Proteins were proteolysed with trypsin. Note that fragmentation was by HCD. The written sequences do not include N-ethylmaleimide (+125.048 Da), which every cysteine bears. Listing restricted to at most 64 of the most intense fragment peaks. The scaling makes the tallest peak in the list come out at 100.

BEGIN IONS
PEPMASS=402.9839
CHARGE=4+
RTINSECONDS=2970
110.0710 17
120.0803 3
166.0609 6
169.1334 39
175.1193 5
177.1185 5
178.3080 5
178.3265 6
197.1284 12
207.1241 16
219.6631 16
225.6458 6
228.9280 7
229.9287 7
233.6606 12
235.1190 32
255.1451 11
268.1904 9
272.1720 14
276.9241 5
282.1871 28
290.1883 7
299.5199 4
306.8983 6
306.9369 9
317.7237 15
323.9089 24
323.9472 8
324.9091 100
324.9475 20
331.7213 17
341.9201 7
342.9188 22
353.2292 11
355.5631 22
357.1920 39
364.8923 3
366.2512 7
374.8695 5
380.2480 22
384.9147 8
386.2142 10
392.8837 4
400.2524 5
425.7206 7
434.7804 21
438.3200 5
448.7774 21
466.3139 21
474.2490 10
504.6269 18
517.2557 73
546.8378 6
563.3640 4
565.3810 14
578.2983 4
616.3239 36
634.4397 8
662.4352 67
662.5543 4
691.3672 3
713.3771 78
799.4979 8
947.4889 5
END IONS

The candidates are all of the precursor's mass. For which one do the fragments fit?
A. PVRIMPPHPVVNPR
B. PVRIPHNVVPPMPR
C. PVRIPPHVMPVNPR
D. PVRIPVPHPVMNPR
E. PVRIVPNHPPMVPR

The answer is D, PVRIPVPHPVMNPR. Ion types: b and y; matched: 9 for A, 10 for B, 15 for C, 25 for D and 13 for E.

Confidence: high, 99%
Peak assignments: imm(H) 110.0710; a2 169.1334; y1 175.1193; b3(2+) 177.1185; b2 197.1284; int(PH-CO) 207.1241; b4(2+) 233.6606; int(PH) 235.1190; y2-NH3 255.1451; y2 272.1720; b5(2+) 282.1871; b8(3+) 299.5199; b6(2+) 331.7213; b3 353.2292; y6(2+) 357.1920; b10(3+) 364.8923; b7(2+) 380.2480; y3 386.2142; y7(2+) 425.7206; a4 438.3200; b8(2+) 448.7774; b4 466.3139; y8(2+) 474.2490; y13(3+) 504.6269; y4 517.2557; b10(2+) 546.8378; b5 563.3640; y5 616.3239; a6 634.4397; b6 662.4352; y6 713.3771; y8 947.4889